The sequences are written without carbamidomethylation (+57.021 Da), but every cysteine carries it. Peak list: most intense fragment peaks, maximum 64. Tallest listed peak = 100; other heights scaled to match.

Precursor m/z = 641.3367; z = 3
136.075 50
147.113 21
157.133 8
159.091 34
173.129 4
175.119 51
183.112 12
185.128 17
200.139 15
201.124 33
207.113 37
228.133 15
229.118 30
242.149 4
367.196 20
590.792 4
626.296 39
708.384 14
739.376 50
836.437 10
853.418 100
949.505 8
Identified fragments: 853.418 -> y7, 739.376 -> y6, 136.075 -> imm. Y, 626.296 -> y5, 201.124 -> a2, 229.118 -> b2, 147.113 -> y1, 367.196 -> y3, 228.133 -> internal IN, 200.139 -> internal IN-CO, 708.384 -> b7-H2O
Suggested sequence: LDVLDGLETINICVGYK (fairly high, 90%)
Modified residues: only the fixed ones
Precursor mass error: +0.8 ppm
Intensity explained: 67%
Protein: Adenylosuccinate synthetase (purA, Q88DD8)
Protein's organism: Pseudomonas putida
Neutral mass: 1920.988 Da
Stretches of unproven order: L1-D2, V3-I10, C13-V14, G15-Y16

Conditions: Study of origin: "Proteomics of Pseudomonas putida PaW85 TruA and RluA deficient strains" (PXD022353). The specimen is from Pseudomonas putida KT2440. Conditions of this sample: strain: PaW85 (KT2440 isogenic); material: whole cells; genotype: wild type; medium: M9 glucose + casamino acids; time: mid-log phase. Proteolysis: trypsin. Data were collected on LTQ Orbitrap XL.